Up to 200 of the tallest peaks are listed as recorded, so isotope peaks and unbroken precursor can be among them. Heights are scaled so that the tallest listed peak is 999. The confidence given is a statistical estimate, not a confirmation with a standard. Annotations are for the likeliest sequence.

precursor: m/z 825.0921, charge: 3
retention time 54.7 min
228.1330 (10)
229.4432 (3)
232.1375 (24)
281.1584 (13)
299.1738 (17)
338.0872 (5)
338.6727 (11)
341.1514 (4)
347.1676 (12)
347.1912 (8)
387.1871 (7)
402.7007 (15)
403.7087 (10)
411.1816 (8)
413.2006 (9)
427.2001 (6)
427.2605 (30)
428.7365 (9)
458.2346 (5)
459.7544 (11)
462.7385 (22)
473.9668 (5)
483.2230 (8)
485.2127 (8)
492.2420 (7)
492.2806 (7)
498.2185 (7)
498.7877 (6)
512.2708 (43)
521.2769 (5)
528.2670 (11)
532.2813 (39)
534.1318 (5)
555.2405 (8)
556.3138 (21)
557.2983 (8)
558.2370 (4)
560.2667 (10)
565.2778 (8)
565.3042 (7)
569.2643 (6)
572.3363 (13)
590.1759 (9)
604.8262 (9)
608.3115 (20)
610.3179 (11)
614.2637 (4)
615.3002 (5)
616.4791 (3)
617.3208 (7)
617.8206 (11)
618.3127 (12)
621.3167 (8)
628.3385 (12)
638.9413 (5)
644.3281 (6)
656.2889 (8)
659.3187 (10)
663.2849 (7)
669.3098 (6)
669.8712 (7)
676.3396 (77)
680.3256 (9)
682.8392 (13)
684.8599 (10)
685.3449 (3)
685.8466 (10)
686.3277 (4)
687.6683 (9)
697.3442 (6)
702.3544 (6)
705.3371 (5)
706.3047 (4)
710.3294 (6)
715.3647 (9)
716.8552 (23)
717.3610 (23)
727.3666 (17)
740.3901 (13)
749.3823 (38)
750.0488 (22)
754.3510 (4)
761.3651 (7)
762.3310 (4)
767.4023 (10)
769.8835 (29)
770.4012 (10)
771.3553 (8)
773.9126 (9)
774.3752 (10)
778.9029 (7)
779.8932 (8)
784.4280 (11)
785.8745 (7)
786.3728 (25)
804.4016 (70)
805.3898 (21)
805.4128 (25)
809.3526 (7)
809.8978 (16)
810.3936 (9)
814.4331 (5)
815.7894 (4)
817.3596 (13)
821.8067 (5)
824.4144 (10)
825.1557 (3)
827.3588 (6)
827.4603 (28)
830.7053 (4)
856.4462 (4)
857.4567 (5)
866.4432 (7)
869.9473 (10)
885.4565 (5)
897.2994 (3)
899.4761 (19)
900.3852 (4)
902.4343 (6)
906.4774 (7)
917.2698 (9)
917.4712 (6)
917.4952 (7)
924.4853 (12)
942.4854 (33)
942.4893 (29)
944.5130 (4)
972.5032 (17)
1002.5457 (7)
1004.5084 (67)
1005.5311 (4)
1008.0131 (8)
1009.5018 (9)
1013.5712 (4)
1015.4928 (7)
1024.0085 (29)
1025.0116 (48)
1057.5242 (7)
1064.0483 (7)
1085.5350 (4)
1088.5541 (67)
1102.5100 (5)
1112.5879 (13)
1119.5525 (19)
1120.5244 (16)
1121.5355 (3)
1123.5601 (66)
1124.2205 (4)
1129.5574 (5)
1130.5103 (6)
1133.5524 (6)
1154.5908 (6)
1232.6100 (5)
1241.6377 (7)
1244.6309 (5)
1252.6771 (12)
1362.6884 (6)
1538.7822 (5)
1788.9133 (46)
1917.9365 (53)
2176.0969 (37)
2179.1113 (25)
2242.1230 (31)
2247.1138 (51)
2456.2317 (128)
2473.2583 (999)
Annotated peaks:
y2+	232.1375
y3+	347.1676
y5+	532.2813
y7+	676.3396
y7++	338.6727
y8+	804.4016
y8++	402.7007
y9+	917.4712
y10+	1004.5084
y11+	1119.5525
y11++	560.2667
y12+	1232.6100
y14++	716.8552
y16++	809.8978
y17++	866.4432
y18+	1788.9133
y19+	1917.9365
y20++	1024.0085
y22++	1123.5601
y22+++	749.3823
b2+	228.1330
b3+	299.1738
b4+	427.2605
b5+	556.3138
b6+	685.3449
b9+	942.4893
b10++	521.2769
b11+	1112.5879
b12+	1241.6377
b12++	621.3167
b15++	778.9029
b17++	899.4761
b21++	1064.0483
b22+	2242.1230
y4-NH3+	458.2346
y7-NH3+	659.3187
y8-H2O+	786.3728
y11-NH3+	1102.5100
y12-NH3++	608.3115
y17-H2O++	857.4567
y20-NH3++	1015.4928
b3-H2O+	281.1584
b9-H2O+	924.4853
b9-H2O++	462.7385
b10-H2O++	512.2708
b15-H2O+	1538.7822
b15-H2O++	769.8835
parent+	2473.2583
int(KEE)	387.1871
y14++ iso1	717.3610
y16++ iso1	810.3936
Candidates, best first:
* NIAKEEGISVAELDSIQGSGKDGR [high, 99%]
Modifications: none | Calculated monoisotopic mass: 2472.2456 Da | Intensity explained: 62% | Bonds covered: 19 of 23 | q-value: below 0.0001 | Measured neutral mass: 2472.254 Da

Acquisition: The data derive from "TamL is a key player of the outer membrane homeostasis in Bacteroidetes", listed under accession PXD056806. The sample is from Flavobacterium johnsoniae. Sample details: medium: CYE medium. The peptides come from proteins digested with trypsin. Instrument: timsTOF Pro.